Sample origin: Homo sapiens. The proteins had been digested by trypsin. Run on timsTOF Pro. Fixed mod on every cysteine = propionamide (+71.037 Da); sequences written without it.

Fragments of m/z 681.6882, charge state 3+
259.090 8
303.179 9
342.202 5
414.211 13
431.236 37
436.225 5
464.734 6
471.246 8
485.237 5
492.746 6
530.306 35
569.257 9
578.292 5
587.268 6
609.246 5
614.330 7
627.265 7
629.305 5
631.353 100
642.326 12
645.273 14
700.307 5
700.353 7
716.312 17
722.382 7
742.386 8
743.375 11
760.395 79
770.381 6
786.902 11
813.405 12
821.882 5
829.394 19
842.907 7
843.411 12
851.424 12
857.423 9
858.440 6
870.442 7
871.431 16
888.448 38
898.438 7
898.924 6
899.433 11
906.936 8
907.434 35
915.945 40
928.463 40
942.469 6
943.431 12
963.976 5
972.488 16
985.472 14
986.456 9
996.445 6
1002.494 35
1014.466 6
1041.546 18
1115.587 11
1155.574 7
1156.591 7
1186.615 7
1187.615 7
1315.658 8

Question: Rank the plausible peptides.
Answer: VLEEEKEAINQETVQQR [99%]

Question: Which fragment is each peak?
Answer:
- y5, 631.35
- y6, 760.40
- y15++, 915.95
- b8, 928.46
- y7, 888.45
- y3, 431.24
- y15-NH3++, 907.43
- y4, 530.31
- y8, 1002.49
- b9, 1041.55
- y16++, 972.49
- y7-NH3, 871.43
- y8-NH3, 985.47
- y3-NH3, 414.21
- y14-NH3++ 13C, 843.41
- y14++, 851.42
- b11++, 642.33
- y6-NH3, 743.38
- y9, 1115.59
- y13++, 786.90
- b7, 857.42
- y2, 303.18
- y11, 1315.66
- int(EE), 259.09
- y15-H2O++, 906.94
- b4, 471.25
- y6-H2O, 742.39
- y14-NH3++, 842.91
- y10 13C, 1187.62
- y5-NH3, 614.33
- y12++, 722.38
- y7-H2O, 870.44
- y10, 1186.62
- y8-H2O++, 492.75
- b8++, 464.73
- b10++, 578.29
- int(INQE), 485.24
- b3, 342.20
- y16-NH3++, 963.98

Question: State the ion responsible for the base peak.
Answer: You are looking at y5 at m/z 631.353, which corresponds to the last 5 residues (TVQQR), charge 1+.

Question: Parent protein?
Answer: Microtubule-associated protein 2 (MAP2, P11137), residues 407 to 423.

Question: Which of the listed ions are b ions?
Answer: b3, b4, b7, b8, b9, b10 and b11.

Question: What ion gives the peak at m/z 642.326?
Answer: That's b11++ at m/z 642.326, in other words the first 11 residues (VLEEEKEAINQ), charge 2+.